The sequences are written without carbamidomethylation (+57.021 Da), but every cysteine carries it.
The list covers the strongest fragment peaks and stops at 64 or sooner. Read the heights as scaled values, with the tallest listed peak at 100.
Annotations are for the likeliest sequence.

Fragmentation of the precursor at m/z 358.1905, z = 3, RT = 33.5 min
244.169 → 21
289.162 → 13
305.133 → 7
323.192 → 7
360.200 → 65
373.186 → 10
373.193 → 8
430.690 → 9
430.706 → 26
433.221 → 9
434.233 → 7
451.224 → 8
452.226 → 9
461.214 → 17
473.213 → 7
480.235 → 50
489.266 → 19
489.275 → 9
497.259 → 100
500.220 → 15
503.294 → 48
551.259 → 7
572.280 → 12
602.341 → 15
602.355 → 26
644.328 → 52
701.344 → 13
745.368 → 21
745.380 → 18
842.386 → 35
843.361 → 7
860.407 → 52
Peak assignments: 289.162 (y2 +NR), 360.200 (y3 +A), 497.259 (y4 +H), 644.328 (y5 +F), 745.368 (y6 +T), 373.193 (y6++), 860.407 (y7 +D), 430.706 (y7++), 480.235 (y8++ +V), 842.386 (y7-H2O), 843.361 (y7-NH3)
Proposed peptide: IVDTFHANR (prob. 99%)
Error: +3.3 ppm | Cleavages seen: 7 of 8 | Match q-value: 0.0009 | Precursor neutral mass: 1071.550 Da | Specificity: one end was not made by the enzyme | Order not fixed by the main ion series: N8-R9

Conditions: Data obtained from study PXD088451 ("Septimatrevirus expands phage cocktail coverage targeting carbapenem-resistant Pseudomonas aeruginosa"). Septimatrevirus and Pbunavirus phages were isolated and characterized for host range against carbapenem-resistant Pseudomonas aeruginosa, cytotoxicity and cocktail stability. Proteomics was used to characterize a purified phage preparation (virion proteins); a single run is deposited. Digestion protease: trypsin. The spectra were recorded on timsTOF HT.